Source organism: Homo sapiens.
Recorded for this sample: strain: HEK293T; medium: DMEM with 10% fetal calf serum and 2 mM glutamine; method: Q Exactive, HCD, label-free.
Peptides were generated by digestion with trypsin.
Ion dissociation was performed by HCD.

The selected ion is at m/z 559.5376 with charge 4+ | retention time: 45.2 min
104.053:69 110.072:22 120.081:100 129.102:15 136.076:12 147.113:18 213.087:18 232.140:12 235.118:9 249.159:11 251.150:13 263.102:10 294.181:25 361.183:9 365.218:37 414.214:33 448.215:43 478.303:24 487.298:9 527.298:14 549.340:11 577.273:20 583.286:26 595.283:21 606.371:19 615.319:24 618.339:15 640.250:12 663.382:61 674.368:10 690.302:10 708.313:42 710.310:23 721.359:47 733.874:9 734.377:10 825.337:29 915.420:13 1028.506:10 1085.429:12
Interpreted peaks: 104.053 [immonium M], 110.072 [immonium H], 120.081 [immonium F], 129.102 [y(1)-H2O], 136.076 [immonium Y], 147.113 [y(1)], 213.087 [internal PD], 249.159 [a(2)], 251.150 [internal LH], 294.181 [y(2)], 365.218 [y(3)], 414.214 [b(3)], 478.303 [y(4)], 527.298 [b(4)], 549.340 [y(5)], 615.319 [b(11)^2], 663.382 [y(7)], 674.368 [b(5)], 721.359 [b(13)^2]
Rank 1: YLHLFKPGEGSPDMGGAIAFK [99%]
PTMs: none
Molecular formula: C104H155N25O28S
Error: +0.8 ppm
Intensity explained: 61%
Source protein: Zinc finger protein castor homolog 1 (CASZ1, Q86V15)
Position in protein: 346-366
Measured neutral mass: 2234.121 Da
Residues whose order the peaks leave open: Y1-H3, K6-S11, P12-D13